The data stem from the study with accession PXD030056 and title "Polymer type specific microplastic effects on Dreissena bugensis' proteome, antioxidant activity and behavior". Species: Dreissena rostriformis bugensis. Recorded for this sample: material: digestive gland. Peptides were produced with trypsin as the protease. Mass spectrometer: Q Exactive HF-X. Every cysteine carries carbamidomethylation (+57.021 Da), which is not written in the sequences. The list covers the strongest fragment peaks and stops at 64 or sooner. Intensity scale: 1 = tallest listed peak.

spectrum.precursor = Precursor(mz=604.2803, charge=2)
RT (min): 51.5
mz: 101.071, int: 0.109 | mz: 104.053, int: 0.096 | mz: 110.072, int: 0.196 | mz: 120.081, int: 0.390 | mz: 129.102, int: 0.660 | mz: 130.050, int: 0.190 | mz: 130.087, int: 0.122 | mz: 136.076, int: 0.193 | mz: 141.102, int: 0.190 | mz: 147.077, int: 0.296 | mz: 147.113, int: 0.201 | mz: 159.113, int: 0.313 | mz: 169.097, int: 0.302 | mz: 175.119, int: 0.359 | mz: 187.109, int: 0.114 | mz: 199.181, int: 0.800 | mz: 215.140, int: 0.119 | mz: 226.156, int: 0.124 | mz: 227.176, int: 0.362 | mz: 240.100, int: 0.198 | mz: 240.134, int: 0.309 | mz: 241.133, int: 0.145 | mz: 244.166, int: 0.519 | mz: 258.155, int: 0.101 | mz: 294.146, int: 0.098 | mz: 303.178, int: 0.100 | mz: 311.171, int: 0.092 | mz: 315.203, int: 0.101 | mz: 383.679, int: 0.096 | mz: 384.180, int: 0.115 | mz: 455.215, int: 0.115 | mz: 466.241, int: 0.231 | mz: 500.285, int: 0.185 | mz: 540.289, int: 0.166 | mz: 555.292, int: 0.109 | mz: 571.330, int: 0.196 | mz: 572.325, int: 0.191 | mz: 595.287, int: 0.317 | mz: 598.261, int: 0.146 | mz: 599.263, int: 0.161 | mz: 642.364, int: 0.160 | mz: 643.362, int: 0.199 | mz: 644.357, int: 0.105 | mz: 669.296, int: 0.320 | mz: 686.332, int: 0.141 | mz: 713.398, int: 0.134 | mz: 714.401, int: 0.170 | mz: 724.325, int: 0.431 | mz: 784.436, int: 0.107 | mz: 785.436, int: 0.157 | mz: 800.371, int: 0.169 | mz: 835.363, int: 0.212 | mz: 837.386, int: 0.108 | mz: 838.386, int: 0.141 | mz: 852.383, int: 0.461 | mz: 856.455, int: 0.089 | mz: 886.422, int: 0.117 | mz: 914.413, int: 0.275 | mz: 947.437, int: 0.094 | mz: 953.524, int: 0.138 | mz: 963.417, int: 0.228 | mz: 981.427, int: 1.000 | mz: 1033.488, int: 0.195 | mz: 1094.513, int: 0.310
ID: TRPEAMNNFQ
Conf.: almost certain, 99%
Alternative assignments: none
Modified residues: none | Formula: C50H78N16O17S | Theoretical neutral mass: 1206.5452 Da | Error: +0.7 ppm | Matched intensity: 19% | Protein match: Uncharacterized protein (DPMN_133483, A0A9D4G087) | Measured neutral mass: 1206.546 Da | Specificity: one end was not made by the enzyme
Fragment ions: 120.081 -> imm(F), 669.296 -> b6-NH3+, 147.077 -> y1+, 914.413 -> b8+, 466.241 -> b4-H2O+, 130.050 -> y1-NH3+, 800.371 -> b7+, 241.133 -> b2-NH3+, 686.332 -> b6+, 886.422 -> a8+, 555.292 -> b5+, 101.071 -> imm(Q), 258.155 -> b2+, 294.146 -> y2+, 104.053 -> imm(M)